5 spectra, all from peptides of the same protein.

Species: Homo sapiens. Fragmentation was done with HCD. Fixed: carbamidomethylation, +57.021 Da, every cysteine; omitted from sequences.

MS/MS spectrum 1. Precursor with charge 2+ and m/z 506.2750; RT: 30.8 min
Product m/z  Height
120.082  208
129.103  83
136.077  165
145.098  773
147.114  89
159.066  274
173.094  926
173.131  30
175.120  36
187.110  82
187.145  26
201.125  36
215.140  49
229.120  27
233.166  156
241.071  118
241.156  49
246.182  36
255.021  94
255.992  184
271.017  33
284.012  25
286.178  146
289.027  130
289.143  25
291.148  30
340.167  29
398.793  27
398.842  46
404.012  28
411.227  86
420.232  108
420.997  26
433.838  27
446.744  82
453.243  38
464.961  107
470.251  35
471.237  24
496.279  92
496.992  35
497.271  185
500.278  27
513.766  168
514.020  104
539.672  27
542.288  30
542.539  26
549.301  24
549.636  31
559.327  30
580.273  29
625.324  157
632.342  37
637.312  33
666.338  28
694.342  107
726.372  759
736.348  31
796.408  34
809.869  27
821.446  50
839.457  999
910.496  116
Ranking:
#1 TALTESYVK (99%)
Assigned peaks: 129.103 y1-H2O, 136.077 Imm-Y, 145.098 a2, 147.114 y1, 173.094 b2, 187.145 int. LT-CO, 215.140 int. LT, 246.182 y2, 286.178 b3, 411.227 y7-H2O^2, 420.232 y7^2, 446.744 y8-H2O^2, 496.279 y4, 497.271 p-H2O^2, 625.324 y5, 726.372 y6, 821.446 y7-H2O, 839.457 y7, 910.496 y8

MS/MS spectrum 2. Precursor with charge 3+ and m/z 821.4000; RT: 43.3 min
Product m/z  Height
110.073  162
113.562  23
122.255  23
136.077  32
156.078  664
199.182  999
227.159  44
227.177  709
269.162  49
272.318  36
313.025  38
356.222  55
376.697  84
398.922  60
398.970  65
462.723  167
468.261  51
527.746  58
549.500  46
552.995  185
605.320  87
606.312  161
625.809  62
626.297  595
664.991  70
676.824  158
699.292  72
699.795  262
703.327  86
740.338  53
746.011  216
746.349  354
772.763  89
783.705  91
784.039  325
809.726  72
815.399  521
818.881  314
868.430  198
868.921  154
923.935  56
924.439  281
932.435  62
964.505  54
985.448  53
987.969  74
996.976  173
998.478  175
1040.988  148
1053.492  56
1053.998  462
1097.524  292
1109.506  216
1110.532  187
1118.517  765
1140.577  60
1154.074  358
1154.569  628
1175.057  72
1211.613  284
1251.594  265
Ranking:
#1 LLEDQQVHFTPTEGDFHQAIH (99%)
Assigned peaks: 110.073 Imm-H, 156.078 y1, 199.182 a2, 227.177 b2, 269.162 y2, 356.222 b3, 376.697 y6^2, 462.723 y8^2, 468.261 y4, 605.320 y5, 606.312 b10^2, 626.297 y11^2, 676.824 y12^2, 746.011 y19^3, 746.349 y19^3 iso1, 783.705 y20^3, 815.399 p-H2O^3, 818.881 y14^2, 868.430 y15^2, 923.935 y16-NH3^2, 924.439 y8, 932.435 y16^2, 987.969 y17-NH3^2, 1053.492 y9, 1053.998 y18^2, 1097.524 b19^2, 1109.506 y19-H2O^2, 1118.517 y19^2, 1154.074 b20^2, 1154.569 b20^2 iso1, 1175.057 y20^2, 1211.613 b10, 1251.594 y11

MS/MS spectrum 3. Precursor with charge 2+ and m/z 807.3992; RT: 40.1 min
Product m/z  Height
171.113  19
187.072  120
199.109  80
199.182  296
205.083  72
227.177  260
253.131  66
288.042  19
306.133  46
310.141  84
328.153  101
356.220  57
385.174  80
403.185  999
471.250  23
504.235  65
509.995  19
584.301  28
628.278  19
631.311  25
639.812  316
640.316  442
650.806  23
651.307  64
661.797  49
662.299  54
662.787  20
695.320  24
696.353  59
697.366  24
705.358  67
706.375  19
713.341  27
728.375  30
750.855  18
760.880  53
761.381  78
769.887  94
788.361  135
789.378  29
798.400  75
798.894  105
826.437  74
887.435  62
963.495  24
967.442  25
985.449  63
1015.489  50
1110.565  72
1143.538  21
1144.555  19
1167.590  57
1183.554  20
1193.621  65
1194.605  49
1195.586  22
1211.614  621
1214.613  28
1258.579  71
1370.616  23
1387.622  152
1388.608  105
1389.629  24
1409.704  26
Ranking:
#1 LLEDQQVHFTPTEG (99%)
Assigned peaks: 171.113 int. TP-CO, 187.072 y2-H2O, 199.109 int. TP, 199.182 a2, 205.083 y2, 227.177 b2, 306.133 y3, 310.141 int. PTE-H2O, 328.153 int. PTE, 356.220 b3, 385.174 y4-H2O, 403.185 y4, 471.250 b4, 504.235 y5, 651.307 y6, 696.353 b12-H2O^2, 705.358 b12^2, 750.855 y13^2, 760.880 b13-H2O^2, 761.381 b13-NH3^2, 769.887 b13^2, 788.361 y7, 798.400 p-H2O^2, 798.894 p-NH3^2, 826.437 b7, 887.435 y8, 963.495 b8, 1015.489 y9, 1110.565 b9, 1143.538 y10, 1211.614 b10, 1258.579 y11, 1387.622 y12, 1409.704 b12

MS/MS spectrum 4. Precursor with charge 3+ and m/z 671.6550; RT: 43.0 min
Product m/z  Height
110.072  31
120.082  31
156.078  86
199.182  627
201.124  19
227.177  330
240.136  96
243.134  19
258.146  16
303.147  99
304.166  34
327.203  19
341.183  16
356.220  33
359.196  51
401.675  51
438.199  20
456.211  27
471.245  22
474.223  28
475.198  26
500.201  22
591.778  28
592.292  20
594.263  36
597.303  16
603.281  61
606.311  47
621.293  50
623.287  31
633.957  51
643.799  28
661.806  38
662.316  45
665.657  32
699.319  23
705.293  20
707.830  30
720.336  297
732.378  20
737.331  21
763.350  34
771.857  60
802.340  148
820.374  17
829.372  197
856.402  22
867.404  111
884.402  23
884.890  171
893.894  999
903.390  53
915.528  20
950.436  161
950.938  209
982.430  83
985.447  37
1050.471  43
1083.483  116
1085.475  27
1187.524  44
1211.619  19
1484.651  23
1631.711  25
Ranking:
#1 LLEDQQVHFTPTEGDFH (99%)
Assigned peaks: 110.072 Imm-H, 120.082 Imm-F, 156.078 y1, 199.182 a2, 227.177 b2, 243.134 int. LE, 303.147 y2, 356.220 b3, 401.675 y7^2, 471.245 b4, 475.198 y4, 500.201 int. PTEGD, 594.263 y10^2, 597.303 b10-H2O^2, 606.311 b10^2, 633.957 y16^3, 643.799 y11^2, 665.657 p-H2O^3, 699.319 y12-NH3^2, 705.293 y6, 707.830 y12^2, 763.350 y13-NH3^2, 771.857 y13^2, 802.340 y7, 820.374 y14-H2O^2, 829.372 y14^2, 884.890 y15-H2O^2, 893.894 y15^2, 903.390 y8, 950.436 y16^2, 950.938 y16^2 iso1, 1187.524 y10, 1211.619 b10

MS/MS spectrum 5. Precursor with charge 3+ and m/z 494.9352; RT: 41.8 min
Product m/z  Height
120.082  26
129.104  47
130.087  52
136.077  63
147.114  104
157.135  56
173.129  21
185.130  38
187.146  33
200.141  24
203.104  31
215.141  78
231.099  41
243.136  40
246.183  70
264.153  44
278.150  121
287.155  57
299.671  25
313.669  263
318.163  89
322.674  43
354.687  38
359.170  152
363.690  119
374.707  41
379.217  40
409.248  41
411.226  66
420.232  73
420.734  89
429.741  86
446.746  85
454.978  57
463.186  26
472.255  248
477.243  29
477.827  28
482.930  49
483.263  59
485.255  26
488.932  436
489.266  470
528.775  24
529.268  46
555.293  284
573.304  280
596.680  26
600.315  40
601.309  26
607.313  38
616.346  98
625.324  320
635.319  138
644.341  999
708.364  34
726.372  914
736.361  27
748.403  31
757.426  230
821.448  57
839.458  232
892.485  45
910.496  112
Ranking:
#1 RSDLTALTESYVK (99%)
Assigned peaks: 129.104 y1-H2O, 130.087 y1-NH3, 136.077 Imm-Y, 147.114 y1, 157.135 int. AL-CO, 185.130 int. AL, 187.146 int. LT-CO, 203.104 int. TE-CO, 215.141 int. LT, 231.099 int. TE, 246.183 y2, 278.150 b5-H2O^2, 287.155 b5^2, 313.669 b6-H2O^2, 322.674 b6^2, 354.687 y6-H2O^2, 359.170 b3, 363.690 y6^2, 379.217 b7^2, 409.248 y3, 411.226 y7-H2O^2, 420.232 y7^2, 420.734 b8-H2O^2, 429.741 b8^2, 446.746 y8-H2O^2, 472.255 b4, 485.255 b9-H2O^2, 488.932 p-H2O^3, 489.266 p-H2O^3 iso1, 528.775 b10-H2O^2, 529.268 b10-NH3^2, 555.293 b5-H2O, 573.304 b5, 607.313 y5-H2O, 616.346 a6, 625.324 y5, 644.341 b6, 708.364 y6-H2O, 726.372 y6, 757.426 b7, 821.448 y7-H2O, 839.458 y7, 892.485 y8-H2O, 910.496 y8

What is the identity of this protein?
Ciliary neurotrophic factor (CNTF, P26441).

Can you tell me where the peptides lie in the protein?
RSDLTALTESYVK (28-40), TALTESYVK (32-40), LLEDQQVHFTPTEG (90-103), LLEDQQVHFTPTEGDFH (90-106), LLEDQQVHFTPTEGDFHQAIH (90-110).

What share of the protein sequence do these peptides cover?
34 of its 200 residues (17%).